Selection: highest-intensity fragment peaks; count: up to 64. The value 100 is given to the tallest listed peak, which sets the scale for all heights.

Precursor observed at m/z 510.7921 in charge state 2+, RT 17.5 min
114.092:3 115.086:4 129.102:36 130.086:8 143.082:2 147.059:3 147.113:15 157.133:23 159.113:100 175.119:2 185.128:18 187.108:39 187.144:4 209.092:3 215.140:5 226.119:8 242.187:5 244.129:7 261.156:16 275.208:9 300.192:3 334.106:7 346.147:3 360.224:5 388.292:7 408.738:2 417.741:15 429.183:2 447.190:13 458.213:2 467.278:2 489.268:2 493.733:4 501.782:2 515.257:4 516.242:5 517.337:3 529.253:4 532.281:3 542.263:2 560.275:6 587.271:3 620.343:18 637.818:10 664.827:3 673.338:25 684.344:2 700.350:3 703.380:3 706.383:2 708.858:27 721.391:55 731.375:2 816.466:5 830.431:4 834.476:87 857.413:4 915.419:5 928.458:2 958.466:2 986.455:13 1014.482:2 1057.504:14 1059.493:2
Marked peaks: 147.11 is y1 +K; 275.21 is y2 +K; 388.29 is y3 +L; 517.34 is y4 +E; 620.34 is y5 +C; 721.39 is y6 +T; 834.48 is y7 +L; 417.74 is y7^2; 467.28 is y8^2 +V; 187.11 is b2 +SV; 300.19 is b3 +L; 129.10 is y1-18; 130.09 is y1-17; 703.38 is y6-18; 816.47 is y7-18; 408.74 is y7-18^2; 159.11 is a2; 501.78 is p-18^2; 187.14 is int. LT-28; 215.14 is int. LT; 242.19 is int. LK; 334.11 is int. TCE; 447.19 is int. LTCE
ID: SVLTCELKK (0.99)
Modifications: none; Chemical formula: C44H81N11O14S; Monoisotopic mass: 1019.5685 Da; Mass error: +1.1 ppm; Matched intensity: 63%; Bonds covered: 8 of 8; Source protein: DNA-directed RNA polymerase subunit beta' (rpoC, B2UQY1); Species: Akkermansia muciniphila; Precursor neutral mass: 1019.570 Da; Order taken from the database: none

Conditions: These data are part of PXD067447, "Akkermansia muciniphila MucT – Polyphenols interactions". This sample is of Akkermansia muciniphila ATCC BAA-835 origin. Recorded for this sample: strain: MucT (ATCC BAA-835); material: cells; medium: basal medium; treatment: vehicle control; time: 12 h. Proteolytic enzyme: trypsin. MS2 spectra: HCD, acquired on Orbitrap Exploris 480.